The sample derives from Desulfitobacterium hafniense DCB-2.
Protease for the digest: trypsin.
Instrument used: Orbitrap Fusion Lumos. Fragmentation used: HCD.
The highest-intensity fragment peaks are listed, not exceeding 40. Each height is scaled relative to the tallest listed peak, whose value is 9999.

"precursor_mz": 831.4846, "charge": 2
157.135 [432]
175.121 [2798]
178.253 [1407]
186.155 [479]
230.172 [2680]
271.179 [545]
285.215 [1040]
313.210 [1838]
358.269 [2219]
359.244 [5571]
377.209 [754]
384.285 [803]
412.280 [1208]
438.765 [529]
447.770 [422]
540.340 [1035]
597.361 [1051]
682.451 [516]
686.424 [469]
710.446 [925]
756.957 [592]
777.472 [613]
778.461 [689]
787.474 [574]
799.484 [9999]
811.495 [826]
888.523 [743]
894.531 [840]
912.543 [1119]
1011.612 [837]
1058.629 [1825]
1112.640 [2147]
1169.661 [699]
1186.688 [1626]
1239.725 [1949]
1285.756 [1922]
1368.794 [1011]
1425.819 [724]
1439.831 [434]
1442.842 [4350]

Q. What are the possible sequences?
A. (tmt)-M(ox)VQGLTTVIDAIR
Conf.: 0.99

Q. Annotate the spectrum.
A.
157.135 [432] unassigned
175.121 [2798] y1
178.253 [1407] unassigned
186.155 [479] unassigned
230.172 [2680] cleaved tag
271.179 [545] y2-NH3
285.215 [1040] unassigned
313.210 [1838] unassigned
358.269 [2219] unassigned
359.244 [5571] y3
377.209 [754] b1
384.285 [803] unassigned
412.280 [1208] b2-CH4SO
438.765 [529] unassigned
447.770 [422] unassigned
540.340 [1035] b3-CH4SO
597.361 [1051] b4-CH4SO
682.451 [516] unassigned
686.424 [469] y6
710.446 [925] b5-CH4SO
756.957 [592] unassigned
777.472 [613] unassigned
778.461 [689] unassigned
787.474 [574] y7
799.484 [9999] parent-CH4SO++
811.495 [826] b6-CH4SO
888.523 [743] y8
894.531 [840] unassigned
912.543 [1119] b7-CH4SO
1011.612 [837] b8-CH4SO
1058.629 [1825] y10
1112.640 [2147] unassigned
1169.661 [699] y11-NH3
1186.688 [1626] y11
1239.725 [1949] b10-CH4SO
1285.756 [1922] y12
1368.794 [1011] unassigned
1425.819 [724] unassigned
1439.831 [434] unassigned
1442.842 [4350] unassigned

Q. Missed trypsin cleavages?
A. Zero missed sites.

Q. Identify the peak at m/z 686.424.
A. m/z 686.424, ion y6, the last 6 residues (VIDAIR), charge 1+.

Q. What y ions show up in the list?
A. y1, y3, y6, y7, y8, y10, y11 and y12.

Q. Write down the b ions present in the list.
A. b1.